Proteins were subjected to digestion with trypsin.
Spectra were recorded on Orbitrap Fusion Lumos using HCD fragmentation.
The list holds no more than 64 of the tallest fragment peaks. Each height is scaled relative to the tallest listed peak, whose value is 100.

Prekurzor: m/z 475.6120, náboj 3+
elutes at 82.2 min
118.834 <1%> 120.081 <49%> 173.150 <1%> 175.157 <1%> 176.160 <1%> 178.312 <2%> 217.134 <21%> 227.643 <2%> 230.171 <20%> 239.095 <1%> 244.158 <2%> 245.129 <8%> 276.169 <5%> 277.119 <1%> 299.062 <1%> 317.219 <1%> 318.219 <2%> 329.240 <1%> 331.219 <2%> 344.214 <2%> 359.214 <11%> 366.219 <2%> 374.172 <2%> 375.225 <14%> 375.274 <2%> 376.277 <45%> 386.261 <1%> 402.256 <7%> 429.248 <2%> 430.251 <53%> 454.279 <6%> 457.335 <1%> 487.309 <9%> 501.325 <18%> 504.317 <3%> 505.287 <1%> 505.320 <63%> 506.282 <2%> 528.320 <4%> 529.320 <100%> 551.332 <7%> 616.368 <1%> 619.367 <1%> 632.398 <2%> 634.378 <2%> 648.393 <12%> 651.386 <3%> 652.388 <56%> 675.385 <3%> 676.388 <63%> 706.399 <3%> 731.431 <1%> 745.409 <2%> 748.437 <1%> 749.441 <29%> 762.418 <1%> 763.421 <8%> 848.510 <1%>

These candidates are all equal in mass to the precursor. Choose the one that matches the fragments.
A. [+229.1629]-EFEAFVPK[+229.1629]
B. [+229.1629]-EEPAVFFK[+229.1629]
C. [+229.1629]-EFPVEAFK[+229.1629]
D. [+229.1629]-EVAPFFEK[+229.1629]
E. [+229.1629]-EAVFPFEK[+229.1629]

E; [+229.1629]-EAVFPFEK[+229.1629]. The matched b and y ions number 3 for A, 2 for B, 3 for C, 5 for D and 9 for E.

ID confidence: secure, 99%
Peak assignments: 120.081: immonium F, 217.134: internal-FP-CO, 230.171: whole tag, 244.158: y2-H2O 2+, 245.129: internal-FP, 277.119: internal-FE, 331.219: a1, 359.214: b1, 366.219: y4-H2O 2+, 374.172: internal-PFE, 375.225: y4 2+, 376.277: y1, 402.256: a2, 430.251: b2, 487.309: y2-H2O, 501.325: a3, 505.320: y2, 529.320: b3, 634.378: y3-H2O, 648.393: a4, 652.388: y3, 676.388: b4, 731.431: y4-H2O, 749.441: y4